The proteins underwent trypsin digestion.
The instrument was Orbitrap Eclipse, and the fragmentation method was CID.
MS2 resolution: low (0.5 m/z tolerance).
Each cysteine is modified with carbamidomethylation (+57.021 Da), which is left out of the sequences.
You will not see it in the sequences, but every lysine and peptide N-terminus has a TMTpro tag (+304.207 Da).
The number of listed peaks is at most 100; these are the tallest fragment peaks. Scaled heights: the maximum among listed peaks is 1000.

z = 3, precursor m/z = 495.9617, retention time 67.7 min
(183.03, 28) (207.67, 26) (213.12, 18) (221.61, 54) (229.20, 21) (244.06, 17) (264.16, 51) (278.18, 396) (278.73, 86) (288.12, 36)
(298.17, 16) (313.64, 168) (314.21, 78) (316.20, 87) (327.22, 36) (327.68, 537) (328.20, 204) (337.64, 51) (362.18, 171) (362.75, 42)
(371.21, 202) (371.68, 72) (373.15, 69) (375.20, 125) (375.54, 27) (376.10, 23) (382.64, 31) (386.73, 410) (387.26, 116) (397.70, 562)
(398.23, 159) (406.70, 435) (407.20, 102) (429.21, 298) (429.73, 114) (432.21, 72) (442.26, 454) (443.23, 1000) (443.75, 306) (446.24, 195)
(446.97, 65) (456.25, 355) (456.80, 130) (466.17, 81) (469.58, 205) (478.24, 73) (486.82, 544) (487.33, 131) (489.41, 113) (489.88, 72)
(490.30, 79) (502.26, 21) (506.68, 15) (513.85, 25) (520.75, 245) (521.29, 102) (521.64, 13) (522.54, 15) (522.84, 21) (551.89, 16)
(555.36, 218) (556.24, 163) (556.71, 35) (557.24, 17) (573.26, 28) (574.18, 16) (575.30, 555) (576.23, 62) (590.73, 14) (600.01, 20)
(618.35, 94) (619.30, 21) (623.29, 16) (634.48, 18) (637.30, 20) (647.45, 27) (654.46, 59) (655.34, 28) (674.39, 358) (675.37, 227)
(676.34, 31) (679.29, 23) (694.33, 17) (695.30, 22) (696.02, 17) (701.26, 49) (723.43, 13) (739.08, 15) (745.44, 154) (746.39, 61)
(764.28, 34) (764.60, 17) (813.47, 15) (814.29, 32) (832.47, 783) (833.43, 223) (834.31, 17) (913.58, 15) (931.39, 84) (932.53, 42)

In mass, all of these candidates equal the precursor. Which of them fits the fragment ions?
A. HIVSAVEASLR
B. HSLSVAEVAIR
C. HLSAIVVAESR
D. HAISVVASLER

It's A: HIVSAVEASLR.

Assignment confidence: very strong
Identified fragments: 375.20 is y3; 446.24 is y4; 575.30 is y5; 674.39 is y6; 337.64 is y6^2; 745.44 is y7; 373.15 is y7^2; 832.47 is y8; 931.39 is y9; 466.17 is y9^2; 522.84 is y10^2; 442.26 is b1; 221.61 is b1^2; 555.36 is b2; 278.18 is b2^2; 654.46 is b3; 327.68 is b3^2; 371.21 is b4^2; 406.70 is b5^2; 456.25 is b6^2; 520.75 is b7^2; 600.01 is b9^2; 429.21 is y4-17; 397.70 is b5-18^2; 576.23 is y5 M+1; 655.34 is b3 M+1; 746.39 is y7 M+1; 833.43 is y8 M+1; 932.53 is y9 M+1